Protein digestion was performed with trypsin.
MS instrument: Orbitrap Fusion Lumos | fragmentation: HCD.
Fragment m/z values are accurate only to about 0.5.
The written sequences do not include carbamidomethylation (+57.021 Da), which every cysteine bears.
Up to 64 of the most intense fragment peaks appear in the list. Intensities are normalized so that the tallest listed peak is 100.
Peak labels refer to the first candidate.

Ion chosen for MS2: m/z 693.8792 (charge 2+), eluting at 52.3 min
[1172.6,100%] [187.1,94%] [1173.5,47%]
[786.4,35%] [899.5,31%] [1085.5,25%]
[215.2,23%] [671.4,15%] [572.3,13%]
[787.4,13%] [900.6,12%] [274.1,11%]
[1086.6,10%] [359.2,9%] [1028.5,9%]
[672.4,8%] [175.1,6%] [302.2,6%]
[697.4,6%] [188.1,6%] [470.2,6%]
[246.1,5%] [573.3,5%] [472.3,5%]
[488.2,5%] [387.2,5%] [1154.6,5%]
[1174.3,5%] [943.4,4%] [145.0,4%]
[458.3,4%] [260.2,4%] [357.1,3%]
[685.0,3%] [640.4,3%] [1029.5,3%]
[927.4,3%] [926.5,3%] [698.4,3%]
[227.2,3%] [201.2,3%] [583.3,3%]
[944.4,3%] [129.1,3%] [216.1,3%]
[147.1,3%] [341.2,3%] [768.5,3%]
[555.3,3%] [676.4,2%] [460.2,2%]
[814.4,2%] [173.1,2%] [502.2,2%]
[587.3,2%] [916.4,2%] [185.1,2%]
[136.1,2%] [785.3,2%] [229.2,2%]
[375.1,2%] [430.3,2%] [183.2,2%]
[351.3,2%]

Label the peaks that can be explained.
y1 +R 175.1, y2 +A 246.1, y4 +VI 458.3, y5 +N 572.3, y6 +V 671.4, y7 +D 786.4, y8 +I 899.5, y10 +GE 1085.5, y11 +S 1172.6, b2 +TI 215.2, b3 +S 302.2, b5 +GE 488.2, y2-17 229.2, y5-17 555.3, y7-18 768.5, y11-18 1154.6, b5-18 470.2, b6-18 583.3, a2 187.1, a3 274.1, a5 460.2, b4 or y3 359.2, b10 or y9 1028.5, y6 iso1 672.4, y7 iso1 787.4, y8 iso1 900.6, y10 iso1 1086.6, y11 iso1 1173.5

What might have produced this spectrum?
TISGEIDVNVIAR
Chance of being right: 90%
Alternatives: -

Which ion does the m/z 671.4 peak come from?
The peak at m/z 671.4 is y6: the last 6 residues (VNVIAR), charge 1+.

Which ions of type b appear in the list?
b2, b3 and b5.

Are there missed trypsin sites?
No, none.

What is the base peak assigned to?
The peak at m/z 1172.6 belongs to y11, i.e. the last 11 residues (SGEIDVNVIAR), charge 1+.